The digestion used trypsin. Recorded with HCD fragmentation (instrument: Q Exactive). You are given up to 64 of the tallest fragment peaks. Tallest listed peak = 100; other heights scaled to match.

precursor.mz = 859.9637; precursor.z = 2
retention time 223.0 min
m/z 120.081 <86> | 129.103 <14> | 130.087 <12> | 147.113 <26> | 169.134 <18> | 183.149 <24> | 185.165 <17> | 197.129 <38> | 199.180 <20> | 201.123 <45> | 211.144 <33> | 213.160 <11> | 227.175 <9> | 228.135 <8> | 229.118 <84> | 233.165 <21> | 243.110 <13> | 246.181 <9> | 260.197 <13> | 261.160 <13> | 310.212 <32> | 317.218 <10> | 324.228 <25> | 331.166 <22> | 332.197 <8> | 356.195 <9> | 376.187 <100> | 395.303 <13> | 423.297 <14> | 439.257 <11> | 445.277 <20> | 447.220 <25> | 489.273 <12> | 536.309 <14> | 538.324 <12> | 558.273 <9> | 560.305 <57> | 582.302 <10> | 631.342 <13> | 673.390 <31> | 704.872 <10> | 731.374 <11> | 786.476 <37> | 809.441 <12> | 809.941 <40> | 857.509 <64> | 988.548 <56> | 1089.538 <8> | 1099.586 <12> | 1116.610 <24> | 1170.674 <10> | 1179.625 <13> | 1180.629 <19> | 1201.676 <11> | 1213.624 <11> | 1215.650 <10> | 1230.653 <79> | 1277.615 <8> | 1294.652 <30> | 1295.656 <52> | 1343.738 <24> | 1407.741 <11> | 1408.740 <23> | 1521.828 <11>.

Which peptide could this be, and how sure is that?
DLFINQMALIDQAVK 99%

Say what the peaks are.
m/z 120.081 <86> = immonium F | 129.103 <14> = y1-H2O | 130.087 <12> = y1-NH3 | 147.113 <26> = y1 | 169.134 <18> = none | 183.149 <24> = none | 185.165 <17> = none | 197.129 <38> = none | 199.180 <20> = int LI-CO | 201.123 <45> = a2 | 211.144 <33> = none | 213.160 <11> = none | 227.175 <9> = int LI | 228.135 <8> = int IN | 229.118 <84> = b2 | 233.165 <21> = int LF-CO | 243.110 <13> = int NQ | 246.181 <9> = y2 | 260.197 <13> = none | 261.160 <13> = int LF | 310.212 <32> = none | 317.218 <10> = y3 | 324.228 <25> = none | 331.166 <22> = none | 332.197 <8> = none | 356.195 <9> = int INQ | 376.187 <100> = b3 | 395.303 <13> = none | 423.297 <14> = none | 439.257 <11> = none | 445.277 <20> = y4 | 447.220 <25> = none | 489.273 <12> = b4 | 536.309 <14> = none | 538.324 <12> = none | 558.273 <9> = none | 560.305 <57> = y5 | 582.302 <10> = none | 631.342 <13> = none | 673.390 <31> = y6 | 704.872 <10> = none | 731.374 <11> = b6 | 786.476 <37> = y7 | 809.441 <12> = none | 809.941 <40> = none | 857.509 <64> = y8 | 988.548 <56> = y9 | 1089.538 <8> = none | 1099.586 <12> = y10-NH3 | 1116.610 <24> = y10 | 1170.674 <10> = none | 1179.625 <13> = none | 1180.629 <19> = none | 1201.676 <11> = none | 1213.624 <11> = y11-NH3 | 1215.650 <10> = none | 1230.653 <79> = y11 | 1277.615 <8> = none | 1294.652 <30> = none | 1295.656 <52> = none | 1343.738 <24> = y12 | 1407.741 <11> = none | 1408.740 <23> = none | 1521.828 <11> = none.

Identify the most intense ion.
The annotation at m/z 376.187 is b3, which stands for the first 3 residues (DLF), charge 1+.